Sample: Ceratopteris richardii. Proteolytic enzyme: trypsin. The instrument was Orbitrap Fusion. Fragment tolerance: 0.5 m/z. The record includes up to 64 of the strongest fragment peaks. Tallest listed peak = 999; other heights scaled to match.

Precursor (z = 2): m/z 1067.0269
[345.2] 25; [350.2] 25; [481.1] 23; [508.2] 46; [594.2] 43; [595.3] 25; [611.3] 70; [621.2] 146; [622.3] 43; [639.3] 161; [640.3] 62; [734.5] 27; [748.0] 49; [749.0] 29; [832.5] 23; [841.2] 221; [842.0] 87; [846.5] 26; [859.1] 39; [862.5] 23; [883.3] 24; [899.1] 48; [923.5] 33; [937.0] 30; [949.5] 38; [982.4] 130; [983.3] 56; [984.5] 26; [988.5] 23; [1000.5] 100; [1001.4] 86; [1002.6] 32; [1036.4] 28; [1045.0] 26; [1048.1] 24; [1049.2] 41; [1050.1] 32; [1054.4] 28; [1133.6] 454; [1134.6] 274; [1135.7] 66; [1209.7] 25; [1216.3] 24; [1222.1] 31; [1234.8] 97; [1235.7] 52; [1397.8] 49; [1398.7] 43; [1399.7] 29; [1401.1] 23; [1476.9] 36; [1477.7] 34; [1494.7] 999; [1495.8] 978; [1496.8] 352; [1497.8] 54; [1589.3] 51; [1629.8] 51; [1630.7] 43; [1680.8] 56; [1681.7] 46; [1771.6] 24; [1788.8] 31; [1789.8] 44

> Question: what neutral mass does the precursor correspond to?
Taking the proton mass 1.00728 off the m/z and then multiplying by 2 gives 2132.039 Da.

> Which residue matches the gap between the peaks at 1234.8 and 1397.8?
Measured gap 163.0 versus residue mass 163.1: a match to tyrosine (Y).

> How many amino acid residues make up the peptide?
The peptide is 18 residues long.

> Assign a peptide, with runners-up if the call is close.
MGTYWPYTPSSQLLYGLR - secure, 99%

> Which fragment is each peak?
345.2: y(3); 508.2: y(4); 611.3: a(5); 621.2: b(5)-H2O or y(5); 639.3: b(5); 640.3: b(5) iso1; 734.5: y(6); 748.0: y(13)^2; 841.2: y(14)^2; 862.5: y(7); 949.5: y(8); 982.4: b(8)-H2O; 983.3: b(8)-H2O iso1; 1000.5: b(8); 1133.6: y(10); 1134.6: y(10) iso1; 1234.8: y(11); 1235.7: y(11) iso1; 1397.8: y(12); 1398.7: y(12) iso1; 1476.9: y(13)-H2O; 1494.7: y(13); 1495.8: y(13) iso1; 1680.8: y(14); 1681.7: y(14) iso1; 1788.8: b(15)

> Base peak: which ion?
The peak at m/z 1494.7 comes from y(13), that is, the last 13 residues (PYTPSSQLLYGLR), charge 1+.

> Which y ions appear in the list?
y3, y4, y6, y7, y8, y10, y11, y12, y13 and y14.

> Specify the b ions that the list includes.
b5, b8 and b15.